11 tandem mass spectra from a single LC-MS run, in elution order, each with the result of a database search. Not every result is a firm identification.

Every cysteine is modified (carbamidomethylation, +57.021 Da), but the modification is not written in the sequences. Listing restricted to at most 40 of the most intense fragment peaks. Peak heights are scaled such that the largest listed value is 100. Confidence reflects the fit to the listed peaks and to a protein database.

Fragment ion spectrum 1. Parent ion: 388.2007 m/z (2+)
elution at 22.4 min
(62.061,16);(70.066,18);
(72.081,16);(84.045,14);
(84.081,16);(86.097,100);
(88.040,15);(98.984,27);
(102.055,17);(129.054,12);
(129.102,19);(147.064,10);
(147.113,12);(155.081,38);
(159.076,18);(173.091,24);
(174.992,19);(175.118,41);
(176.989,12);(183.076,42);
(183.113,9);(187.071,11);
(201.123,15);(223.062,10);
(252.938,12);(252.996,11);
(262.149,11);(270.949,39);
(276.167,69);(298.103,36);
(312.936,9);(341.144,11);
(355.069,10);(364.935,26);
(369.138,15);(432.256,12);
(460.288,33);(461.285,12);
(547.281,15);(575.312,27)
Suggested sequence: EADALTR
Confidence: 0.75
Runners-up: LDDVSAR, 0.15
More than one peptide fits the precursor and some of the fragments.
Peaks accounted for, assuming the first: 84.045 E-18 immonium; 86.097 L/I immonium; 88.040 D immonium; 102.055 a1; 159.076 internal AD-28; 173.091 a2; 175.118 y1; 183.076 b2-18; 187.071 internal AD; 276.167 y2; 298.103 b3-18; 369.138 b4-18; 460.288 y4; 575.312 y5

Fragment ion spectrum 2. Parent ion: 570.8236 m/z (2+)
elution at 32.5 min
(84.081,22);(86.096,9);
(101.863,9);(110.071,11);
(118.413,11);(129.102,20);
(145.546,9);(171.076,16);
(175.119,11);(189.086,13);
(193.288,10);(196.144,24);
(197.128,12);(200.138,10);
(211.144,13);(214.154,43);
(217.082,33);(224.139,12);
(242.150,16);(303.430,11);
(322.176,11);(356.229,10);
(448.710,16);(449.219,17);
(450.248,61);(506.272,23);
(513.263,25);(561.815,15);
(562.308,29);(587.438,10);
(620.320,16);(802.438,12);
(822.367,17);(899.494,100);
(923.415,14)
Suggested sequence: QLPEEIKQR
Confidence: 0.90
Runners-up: -
Peaks accounted for: 84.081 K-17 immonium; 86.096 L/I immonium; 175.119 y1; 211.144 internal LP; 214.154 a2; 224.139 b2-18; 242.150 b2; 322.176 b3-17; 450.248 y7^2; 561.815 parent-18^2; 562.308 parent-17^2; 802.438 y6; 899.494 y7

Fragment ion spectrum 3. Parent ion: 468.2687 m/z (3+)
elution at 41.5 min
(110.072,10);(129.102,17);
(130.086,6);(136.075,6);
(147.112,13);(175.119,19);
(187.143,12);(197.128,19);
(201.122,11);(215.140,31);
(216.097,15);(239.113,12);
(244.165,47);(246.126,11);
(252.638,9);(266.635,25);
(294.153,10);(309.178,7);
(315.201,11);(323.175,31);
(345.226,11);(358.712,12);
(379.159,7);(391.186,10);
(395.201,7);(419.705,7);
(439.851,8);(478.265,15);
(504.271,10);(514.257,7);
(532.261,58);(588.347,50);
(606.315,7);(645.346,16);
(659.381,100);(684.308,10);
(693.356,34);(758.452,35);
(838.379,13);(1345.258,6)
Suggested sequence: THGVHLVAGSVAVR
Confidence: 0.99
Runners-up: -
Peaks accounted for: 110.072 H immonium; 175.119 y1; 216.097 internal AGS; 239.113 b2; 266.635 b5^2; 294.153 internal HGV; 323.175 b6^2; 345.226 y3; 395.201 b4; 504.271 a5; 514.257 b5-18; 532.261 b5; 588.347 y6; 645.346 b6; 659.381 y7; 758.452 y8

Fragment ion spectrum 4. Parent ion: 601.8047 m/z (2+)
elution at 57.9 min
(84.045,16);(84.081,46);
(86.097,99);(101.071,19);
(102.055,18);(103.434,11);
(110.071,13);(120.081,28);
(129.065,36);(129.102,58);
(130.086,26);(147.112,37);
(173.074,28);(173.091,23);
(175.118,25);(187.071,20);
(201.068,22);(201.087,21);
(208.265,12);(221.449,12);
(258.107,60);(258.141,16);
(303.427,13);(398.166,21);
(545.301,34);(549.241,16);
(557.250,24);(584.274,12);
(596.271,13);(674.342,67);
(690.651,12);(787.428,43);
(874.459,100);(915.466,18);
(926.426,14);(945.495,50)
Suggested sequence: AGEASLEELQR
Confidence: 0.99
Runners-up: -
Peaks accounted for: 84.045 E-18 immonium; 86.097 L/I immonium; 101.071 a2; 102.055 E immonium; 129.065 b2; 173.091 internal EA-28; 175.118 y1; 187.071 internal GE; 201.087 internal EA; 258.107 b3; 398.166 b5-18; 545.301 y4; 674.342 y5; 787.428 y6; 874.459 y7; 945.495 y8

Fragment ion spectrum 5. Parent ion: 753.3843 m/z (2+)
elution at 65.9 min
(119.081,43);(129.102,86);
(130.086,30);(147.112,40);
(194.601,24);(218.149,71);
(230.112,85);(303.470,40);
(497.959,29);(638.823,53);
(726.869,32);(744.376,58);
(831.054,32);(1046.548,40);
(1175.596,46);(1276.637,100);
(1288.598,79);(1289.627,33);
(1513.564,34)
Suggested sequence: TQTEGMLRELEAK
Confidence: 0.90
Runners-up: -
Peaks accounted for: 129.102 y1-18; 130.086 y1-17; 147.112 y1; 218.149 y2; 230.112 b2; 638.823 y11^2; 744.376 parent-18^2; 1046.548 y9; 1175.596 y10; 1276.637 y11; 1288.598 b11

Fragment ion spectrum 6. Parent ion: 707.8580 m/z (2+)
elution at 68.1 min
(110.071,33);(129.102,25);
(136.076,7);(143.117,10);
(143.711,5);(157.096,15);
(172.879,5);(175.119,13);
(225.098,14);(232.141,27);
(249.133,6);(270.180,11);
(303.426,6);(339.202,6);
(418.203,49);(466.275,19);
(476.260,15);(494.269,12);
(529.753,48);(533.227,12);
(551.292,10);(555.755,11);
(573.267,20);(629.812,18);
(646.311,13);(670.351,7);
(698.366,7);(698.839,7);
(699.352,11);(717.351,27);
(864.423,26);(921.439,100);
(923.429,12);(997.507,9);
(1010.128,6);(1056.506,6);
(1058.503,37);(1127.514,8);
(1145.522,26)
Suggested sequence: GVLSHGFALDGEGR
Confidence: 0.99
Runners-up: -
Peaks accounted for: 110.071 H immonium; 129.102 a2; 157.096 b2; 175.119 y1; 225.098 internal SH; 232.141 y2; 270.180 b3; 339.202 b4-18; 418.203 y4; 466.275 a5; 476.260 b5-18; 494.269 b5; 529.753 y10^2; 533.227 y5; 551.292 b6; 573.267 y11^2; 629.812 y12^2; 646.311 y6; 670.351 y13-18^2; 698.366 b7; 698.839 parent-18^2; 699.352 parent-17^2; 717.351 y7; 864.423 y8; 921.439 y9; 997.507 b10; 1058.503 y10; 1127.514 y11-18; 1145.522 y11

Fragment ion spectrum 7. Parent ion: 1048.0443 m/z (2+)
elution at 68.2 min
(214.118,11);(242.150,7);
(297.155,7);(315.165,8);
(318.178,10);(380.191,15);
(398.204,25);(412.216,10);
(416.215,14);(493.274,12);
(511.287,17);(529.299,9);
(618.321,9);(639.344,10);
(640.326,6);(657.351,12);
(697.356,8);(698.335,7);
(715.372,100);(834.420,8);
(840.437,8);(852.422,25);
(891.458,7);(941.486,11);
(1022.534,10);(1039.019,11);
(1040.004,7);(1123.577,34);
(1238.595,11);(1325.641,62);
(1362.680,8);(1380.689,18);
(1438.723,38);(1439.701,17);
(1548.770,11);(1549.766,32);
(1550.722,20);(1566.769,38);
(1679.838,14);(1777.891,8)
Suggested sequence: VNTTIQISDTGIHPGSGVGNK
Confidence: 0.99
Runners-up: -
Peaks accounted for: 214.118 b2; 242.150 internal IQ; 297.155 b3-18; 315.165 b3; 318.178 y3; 398.204 b4-18; 416.215 b4; 511.287 b5-18; 529.299 b5; 618.321 y7; 639.344 b6-18; 640.326 b6-17; 657.351 b6; 697.356 y8-18; 698.335 y8-17; 715.372 y8; 834.420 y9-18; 840.437 y17^2; 852.422 y9; 941.486 y19^2; 1022.534 y11; 1039.019 parent-18^2; 1123.577 y12; 1238.595 y13; 1325.641 y14; 1362.680 b13-18; 1380.689 b13; 1438.723 y15; 1548.770 y16-18; 1549.766 y16-17; 1566.769 y16; 1679.838 y17; 1777.891 b18

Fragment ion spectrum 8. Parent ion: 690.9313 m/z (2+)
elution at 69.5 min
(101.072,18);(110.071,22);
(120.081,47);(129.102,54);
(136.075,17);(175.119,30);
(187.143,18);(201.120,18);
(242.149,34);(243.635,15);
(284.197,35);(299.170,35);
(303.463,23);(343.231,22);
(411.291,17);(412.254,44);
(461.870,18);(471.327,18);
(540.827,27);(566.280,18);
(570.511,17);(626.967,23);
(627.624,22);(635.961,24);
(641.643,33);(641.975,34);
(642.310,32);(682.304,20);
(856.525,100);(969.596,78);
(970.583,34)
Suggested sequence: IGLQIGTLNKPVK
Confidence: 0.90
Runners-up: -
Peaks accounted for: 101.072 Q immonium; 129.102 y1-18; 284.197 b3; 299.170 internal GLQ; 343.231 y3; 412.254 b4; 471.327 y4; 540.827 y10-17^2; 856.525 y8; 969.596 y9

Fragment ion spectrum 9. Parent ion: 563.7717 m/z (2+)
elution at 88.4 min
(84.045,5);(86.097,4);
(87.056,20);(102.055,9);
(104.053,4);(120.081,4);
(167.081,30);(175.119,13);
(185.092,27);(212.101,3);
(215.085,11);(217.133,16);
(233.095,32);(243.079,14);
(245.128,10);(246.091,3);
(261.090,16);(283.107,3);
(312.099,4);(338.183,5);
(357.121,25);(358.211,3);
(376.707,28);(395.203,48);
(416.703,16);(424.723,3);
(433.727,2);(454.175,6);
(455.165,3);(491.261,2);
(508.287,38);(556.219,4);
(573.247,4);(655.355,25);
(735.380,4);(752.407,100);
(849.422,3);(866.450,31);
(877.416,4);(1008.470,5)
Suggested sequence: EMNPFLGYR
Confidence: 0.99
Runners-up: -
Peaks accounted for: 84.045 E-18 immonium; 86.097 L/I immonium; 87.056 N immonium; 102.055 a1; 104.053 M immonium; 120.081 F immonium; 175.119 y1; 212.101 internal NP; 217.133 internal PF-28; 233.095 a2; 243.079 b2-18; 245.128 internal PF; 246.091 internal MN; 261.090 b2; 338.183 y2; 357.121 b3-18; 358.211 internal PFL; 376.707 y6^2; 395.203 y3; 433.727 y7^2; 454.175 b4-18; 491.261 y4-17; 508.287 y4; 655.355 y5; 735.380 y6-17; 752.407 y6; 849.422 y7-17; 866.450 y7

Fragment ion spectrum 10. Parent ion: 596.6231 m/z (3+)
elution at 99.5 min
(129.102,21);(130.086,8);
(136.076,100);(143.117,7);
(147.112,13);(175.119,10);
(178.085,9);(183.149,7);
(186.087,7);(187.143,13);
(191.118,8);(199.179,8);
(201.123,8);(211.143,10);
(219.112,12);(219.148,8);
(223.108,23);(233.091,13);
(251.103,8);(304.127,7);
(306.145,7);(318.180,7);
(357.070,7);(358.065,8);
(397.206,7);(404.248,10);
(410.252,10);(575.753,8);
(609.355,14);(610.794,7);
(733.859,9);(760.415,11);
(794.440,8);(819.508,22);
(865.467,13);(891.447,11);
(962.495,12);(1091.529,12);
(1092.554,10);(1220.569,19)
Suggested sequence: YSAFVEEAMNEIKEK
Confidence: 0.99
Runners-up: -
Peaks accounted for: 129.102 y1-18; 130.086 y1-17; 136.076 Y immonium; 147.112 y1; 191.118 internal AF-28; 219.112 internal AF; 223.108 a2; 233.091 b2-18; 251.103 b2; 304.127 b3-18; 306.145 internal SAF; 318.180 internal AFV; 404.248 y3; 610.794 y10^2; 733.859 y12^2; 760.415 y6; 891.447 y7; 962.495 y8; 1091.529 y9; 1220.569 y10

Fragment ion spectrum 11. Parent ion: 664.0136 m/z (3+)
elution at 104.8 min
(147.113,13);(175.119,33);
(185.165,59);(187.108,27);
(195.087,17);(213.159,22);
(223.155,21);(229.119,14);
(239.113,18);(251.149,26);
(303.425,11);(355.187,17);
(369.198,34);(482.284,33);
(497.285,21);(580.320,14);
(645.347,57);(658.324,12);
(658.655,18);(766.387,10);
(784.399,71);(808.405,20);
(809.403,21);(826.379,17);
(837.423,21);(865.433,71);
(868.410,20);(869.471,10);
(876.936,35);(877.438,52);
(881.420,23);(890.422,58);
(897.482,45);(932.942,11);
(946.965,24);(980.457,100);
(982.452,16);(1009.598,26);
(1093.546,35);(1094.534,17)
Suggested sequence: HLFVTEGLLDGYYLGHR
Confidence: 0.99
Runners-up: -
Peaks accounted for: 175.119 y1; 195.087 internal GH; 223.155 a2; 229.119 internal LD; 251.149 b2; 355.187 b6-18^2; 369.198 y3; 482.284 y4; 497.285 b4; 580.320 b5-18; 645.347 y5; 658.324 parent-17^3; 658.655 parent-17^3 13C; 766.387 b7-18; 784.399 b7; 808.405 y6; 865.433 y7; 897.482 b8; 980.457 y8; 1093.546 y9

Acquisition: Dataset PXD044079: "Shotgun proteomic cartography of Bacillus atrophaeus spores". The sample was sourced from Bacillus atrophaeus ATCC 9372. Sample conditions: strain: ATCC 9372; material: spores; extract: SDS-PAGE single band, trypsin digest. The protease used was trypsin. Instrument of acquisition: Q Exactive HF.